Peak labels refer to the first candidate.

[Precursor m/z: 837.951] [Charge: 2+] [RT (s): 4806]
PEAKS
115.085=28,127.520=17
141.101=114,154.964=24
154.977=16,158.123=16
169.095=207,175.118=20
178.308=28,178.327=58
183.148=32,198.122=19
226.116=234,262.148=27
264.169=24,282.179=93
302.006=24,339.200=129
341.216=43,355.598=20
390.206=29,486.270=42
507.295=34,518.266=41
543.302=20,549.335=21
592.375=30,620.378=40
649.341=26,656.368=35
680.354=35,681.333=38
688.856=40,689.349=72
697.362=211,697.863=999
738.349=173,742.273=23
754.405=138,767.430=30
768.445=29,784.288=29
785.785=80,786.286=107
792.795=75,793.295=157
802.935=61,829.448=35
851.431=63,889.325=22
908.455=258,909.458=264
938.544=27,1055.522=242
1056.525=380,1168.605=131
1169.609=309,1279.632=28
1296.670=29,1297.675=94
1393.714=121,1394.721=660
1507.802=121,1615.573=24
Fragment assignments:
175.118 → y1 +R
262.148 → y2 +S
390.206 → y3 +Q
518.266 → y4 +Q
681.333 → y5 +Y
738.349 → y6 +G
851.431 → y7 +L
908.455 → y8 +G
1055.522 → y9 +F
1168.605 → y10 +L
1296.670 → y11 +Q
1393.714 → y12 +P
697.362 → y12(2+)
169.095 → b2 +AP
282.179 → b3 +L
507.295 → b5 +PQ
620.378 → b6 +L
767.430 → b7 +F
1279.632 → y11-NH3
688.856 → y12-NH3(2+)
264.169 → b3-H2O
141.101 → a2
592.375 → a6
339.200 → int LPQ
486.270 → int PQLF
549.335 → int PLPQL
909.458 → y8 isotope
Matches:
* APLPQLFGLGYQQSR, probability 0.99
Modifications: none
Chemical formula: C77H119N21O21
Calculated mass: 1673.8889 Da
Cleavages seen: 13 of 14
Protein: Glucosidase 2 subunit beta (FGENESH: predicted gene_12.93, A0A0K3CMZ7)
Protein positions: 415-429
Protein's organism: Rhodotorula toruloides
Observed mass: 1673.887 Da
Residues whose order the peaks leave open: A1-P2

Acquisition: Organisms in this study: Yarrowia lipolytica and Rhodotorula toruloides. Conditions of this sample: strain: IFO0880; material: cells; method: label-free data-dependent acquisition, Orbitrap Fusion Lumos. The peptides result from digestion with trypsin. Fragmentation type: HCD.